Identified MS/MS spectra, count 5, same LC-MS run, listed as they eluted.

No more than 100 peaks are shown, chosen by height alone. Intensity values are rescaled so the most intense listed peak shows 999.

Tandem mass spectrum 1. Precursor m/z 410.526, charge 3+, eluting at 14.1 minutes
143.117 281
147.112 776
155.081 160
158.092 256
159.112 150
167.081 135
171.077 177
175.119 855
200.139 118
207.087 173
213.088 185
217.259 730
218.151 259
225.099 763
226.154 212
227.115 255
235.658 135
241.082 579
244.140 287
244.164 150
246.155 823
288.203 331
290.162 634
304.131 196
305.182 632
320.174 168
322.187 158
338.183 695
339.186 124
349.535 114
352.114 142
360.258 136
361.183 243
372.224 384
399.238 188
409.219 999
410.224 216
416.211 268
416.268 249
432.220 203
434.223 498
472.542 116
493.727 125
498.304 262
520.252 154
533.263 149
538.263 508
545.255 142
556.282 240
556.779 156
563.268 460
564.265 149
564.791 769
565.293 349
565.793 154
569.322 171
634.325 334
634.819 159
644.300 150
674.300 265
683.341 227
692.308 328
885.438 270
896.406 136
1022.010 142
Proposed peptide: HSLAEEEESAK (0.99)
Mods: none
Bonds covered: 8 of 10
Species: Bos taurus
Peak identities: 147.112 [y1], 200.139 [y2-18], 207.087 [b2-18], 218.151 [y2], 225.099 [b2], 305.182 [y3], 320.174 [b3-18], 338.183 [b3], 339.186 [b3 isotope], 416.211 [y4-18], 434.223 [y4], 520.252 [b5-18], 538.263 [b5], 545.255 [y5-18], 563.268 [y5], 674.300 [y6-18], 692.308 [y6]

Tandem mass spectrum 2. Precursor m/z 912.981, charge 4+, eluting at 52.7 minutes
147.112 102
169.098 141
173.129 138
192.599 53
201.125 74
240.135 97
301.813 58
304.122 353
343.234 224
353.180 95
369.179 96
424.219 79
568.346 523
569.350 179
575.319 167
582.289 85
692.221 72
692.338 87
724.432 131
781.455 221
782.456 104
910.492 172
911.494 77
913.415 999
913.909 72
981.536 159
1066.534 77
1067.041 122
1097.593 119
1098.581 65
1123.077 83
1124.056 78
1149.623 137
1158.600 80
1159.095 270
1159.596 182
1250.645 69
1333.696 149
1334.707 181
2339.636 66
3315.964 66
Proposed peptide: SLDGAAAVEPADRTPRPTSAPAIAPSPAAEGGVPGAPVK (0.90)
Mods: none
Bonds covered: 12 of 38
Species: Bos taurus
Peak identities: 147.112 [y1], 169.098 [int. PA], 173.129 [a2], 201.125 [b2], 240.135 [int. APA], 343.234 [y3], 353.180 [int. APSP], 369.179 [int. PAAE], 424.219 [int. PSPAA], 568.346 [y6], 569.350 [y6 isotope], 575.319 [y13^2+], 724.432 [y8], 781.455 [y9], 782.456 [y9 isotope], 910.492 [y10], 911.494 [y10 isotope], 981.536 [y11], 1066.534 [b22^2+], 1067.041 [b22^2+ isotope], 1123.077 [b23^2+], 1149.623 [y13], 1158.600 [b24^2+], 1250.645 [b26^2+], 1333.696 [y15], 1334.707 [b28^2+]

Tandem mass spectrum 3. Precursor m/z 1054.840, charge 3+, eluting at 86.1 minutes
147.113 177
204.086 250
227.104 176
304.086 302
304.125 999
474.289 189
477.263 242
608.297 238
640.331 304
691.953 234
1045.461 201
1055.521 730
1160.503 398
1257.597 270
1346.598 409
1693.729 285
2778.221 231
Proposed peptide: KDPEGLFLQDNIVAEFSVDENGHMSATAK (0.90)
Mods: none
Bonds covered: 9 of 28
Species: Bos taurus
Peak identities: 147.113 [y1], 227.104 [b2-17], 477.263 [y5], 608.297 [y6], 640.331 [b6], 1045.461 [y10], 1160.503 [y11], 1257.597 [b11], 1346.598 [y13], 1693.729 [y16]

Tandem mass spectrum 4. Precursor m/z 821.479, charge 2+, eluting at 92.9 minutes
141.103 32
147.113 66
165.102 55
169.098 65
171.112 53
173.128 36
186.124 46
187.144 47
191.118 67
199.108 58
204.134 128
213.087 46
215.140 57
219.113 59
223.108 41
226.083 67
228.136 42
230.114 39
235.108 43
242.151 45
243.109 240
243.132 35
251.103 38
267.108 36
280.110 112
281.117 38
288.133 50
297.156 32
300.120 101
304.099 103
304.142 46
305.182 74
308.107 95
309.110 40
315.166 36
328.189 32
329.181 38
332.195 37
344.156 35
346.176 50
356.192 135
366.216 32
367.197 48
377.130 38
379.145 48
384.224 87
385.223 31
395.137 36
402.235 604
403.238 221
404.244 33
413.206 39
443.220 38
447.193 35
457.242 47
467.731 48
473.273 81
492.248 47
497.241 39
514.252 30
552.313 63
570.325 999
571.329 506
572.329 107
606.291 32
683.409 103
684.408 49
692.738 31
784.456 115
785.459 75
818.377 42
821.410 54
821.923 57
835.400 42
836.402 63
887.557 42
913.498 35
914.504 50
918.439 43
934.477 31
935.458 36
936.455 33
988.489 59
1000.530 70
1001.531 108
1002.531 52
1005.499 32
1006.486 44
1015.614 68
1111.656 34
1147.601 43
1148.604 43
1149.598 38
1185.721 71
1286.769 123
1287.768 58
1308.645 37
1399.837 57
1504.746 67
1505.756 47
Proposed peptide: NQITGIQSSILQVLK (0.99)
Mods: none
Bonds covered: 6 of 14
Species: Bos taurus
Peak identities: 147.113 [y1], 226.083 [b2-17], 243.109 [b2], 356.192 [b3], 457.242 [b4], 497.241 [b5-17], 887.557 [y8], 1015.614 [y9], 1185.721 [y11], 1286.769 [y12], 1287.768 [y12 isotope]
Another precursor seems to contribute: YSIQNTQVAFC(+57.02)FSETIPAPTGK [z=3] - 204.134 [y2], 251.103 [b2], 305.182 [y3], 402.235 [y4], 473.273 [y5], 492.248 [b4], 570.325 [y6], 606.291 [b5], 683.409 [y7], 784.456 [y8], 835.400 [b7], 913.498 [y9], 1000.530 [y10], 1005.499 [b9], 1147.601 [y11]

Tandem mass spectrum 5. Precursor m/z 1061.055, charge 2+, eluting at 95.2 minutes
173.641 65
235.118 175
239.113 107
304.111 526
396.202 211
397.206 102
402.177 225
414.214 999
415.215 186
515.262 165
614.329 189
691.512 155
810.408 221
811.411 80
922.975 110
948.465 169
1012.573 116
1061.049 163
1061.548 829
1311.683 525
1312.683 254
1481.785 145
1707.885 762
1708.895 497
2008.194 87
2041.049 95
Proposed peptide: YLHPEGLPSDYTISILFR (0.90)
Mods: none
Bonds covered: 5 of 17
Species: Bos taurus
Peak identities: 235.118 [int. HP], 396.202 [b3-18], 397.206 [int. PEGL], 414.214 [b3], 415.215 [b3 isotope], 810.408 [b7], 811.411 [b7 isotope], 922.975 [y16^2+], 1012.573 [y8], 1061.049 [prec^2+], 1311.683 [y11], 1312.683 [y11 isotope], 1481.785 [y13], 1707.885 [y15], 1708.895 [y15 isotope]

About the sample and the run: Material from Bos taurus was analysed. The sample: material: anterior pituitary; time: 21 weeks of age. enzyme=trypsin. Mass spectrometer Q Exactive HF, fragmentation HCD.